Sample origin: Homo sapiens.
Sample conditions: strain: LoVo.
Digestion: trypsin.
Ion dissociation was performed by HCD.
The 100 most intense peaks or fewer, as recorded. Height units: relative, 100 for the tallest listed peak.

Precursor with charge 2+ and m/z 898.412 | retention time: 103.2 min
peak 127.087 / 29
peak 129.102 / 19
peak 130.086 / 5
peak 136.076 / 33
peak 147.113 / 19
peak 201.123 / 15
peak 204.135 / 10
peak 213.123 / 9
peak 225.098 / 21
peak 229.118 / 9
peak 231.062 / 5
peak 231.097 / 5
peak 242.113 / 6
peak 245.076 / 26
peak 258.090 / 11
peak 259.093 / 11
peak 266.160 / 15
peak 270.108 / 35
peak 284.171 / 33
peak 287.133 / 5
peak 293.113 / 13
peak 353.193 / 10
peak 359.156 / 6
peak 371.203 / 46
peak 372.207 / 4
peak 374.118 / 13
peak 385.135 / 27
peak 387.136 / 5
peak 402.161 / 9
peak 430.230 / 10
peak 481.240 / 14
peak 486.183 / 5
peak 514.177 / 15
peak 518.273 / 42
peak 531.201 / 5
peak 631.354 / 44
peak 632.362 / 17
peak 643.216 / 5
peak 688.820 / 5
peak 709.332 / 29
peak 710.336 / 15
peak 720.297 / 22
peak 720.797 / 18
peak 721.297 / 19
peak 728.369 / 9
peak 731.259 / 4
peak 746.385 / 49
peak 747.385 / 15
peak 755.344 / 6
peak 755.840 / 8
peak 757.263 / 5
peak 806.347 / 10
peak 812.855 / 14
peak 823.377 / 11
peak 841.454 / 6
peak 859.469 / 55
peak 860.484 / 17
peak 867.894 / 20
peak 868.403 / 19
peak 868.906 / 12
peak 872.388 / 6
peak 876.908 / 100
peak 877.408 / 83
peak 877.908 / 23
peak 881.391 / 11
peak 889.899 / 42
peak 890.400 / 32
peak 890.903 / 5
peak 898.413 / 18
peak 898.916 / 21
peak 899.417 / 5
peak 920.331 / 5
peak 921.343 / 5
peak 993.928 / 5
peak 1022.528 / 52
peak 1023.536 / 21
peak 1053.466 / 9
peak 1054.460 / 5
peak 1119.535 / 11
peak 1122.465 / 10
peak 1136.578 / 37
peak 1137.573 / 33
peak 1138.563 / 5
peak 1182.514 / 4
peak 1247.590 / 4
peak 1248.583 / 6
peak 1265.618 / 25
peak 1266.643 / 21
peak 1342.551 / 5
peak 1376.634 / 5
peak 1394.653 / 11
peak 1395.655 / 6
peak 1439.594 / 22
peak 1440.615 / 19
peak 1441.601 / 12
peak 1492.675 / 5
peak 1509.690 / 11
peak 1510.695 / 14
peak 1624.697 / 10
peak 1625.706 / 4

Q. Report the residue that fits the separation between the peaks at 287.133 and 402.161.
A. For a gap of 115.028, the match is aspartate (D), with residue mass 115.027.

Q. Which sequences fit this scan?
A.
* [+43.0058]-KDDEENYLDLFSHK, 99%

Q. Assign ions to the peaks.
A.
129.10	y1-H2O
130.09	y1-NH3
136.08	immonium Y
147.11	y1
201.12	internal-LD-CO
225.10	internal-SH
229.12	internal-LD
231.06	internal-DD
231.10	internal-EE-CO
245.08	internal-DE
259.09	internal-EE
266.16	y2-H2O
270.11	b2-NH3
284.17	y2
287.13	b2
353.19	y3-H2O
371.20	y3
372.21	y3 M+1
374.12	internal-DEE
385.14	b3-NH3
402.16	b3
430.23	y7++
514.18	b4-NH3
518.27	y4
531.20	b4
631.35	y5
632.36	y5 M+1
643.22	b5-NH3
688.82	y11-H2O++
728.37	y6-H2O
746.39	y6
747.39	y6 M+1
755.34	y12++
755.84	y12++ M+1
757.26	b6-NH3
812.86	y13++
841.45	y7-H2O
859.47	y7
889.90	prec-NH3++
890.40	prec-NH3++ M+1
890.90	prec-NH3++ M+2
898.41	prec++
898.92	prec++ M+1
899.42	prec++ M+2
920.33	b7-NH3
1022.53	y8
1023.54	y8 M+1
1119.54	y9-NH3
1136.58	y9
1137.57	y9 M+1
1247.59	y10-H2O
1248.58	y10-NH3
1265.62	y10
1376.63	y11-H2O
1394.65	y11
1395.66	y11 M+1
1492.68	y12-NH3
1509.69	y12
1510.70	y12 M+1
1624.70	y13
1625.71	y13 M+1

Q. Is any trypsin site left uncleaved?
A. 1: after K1.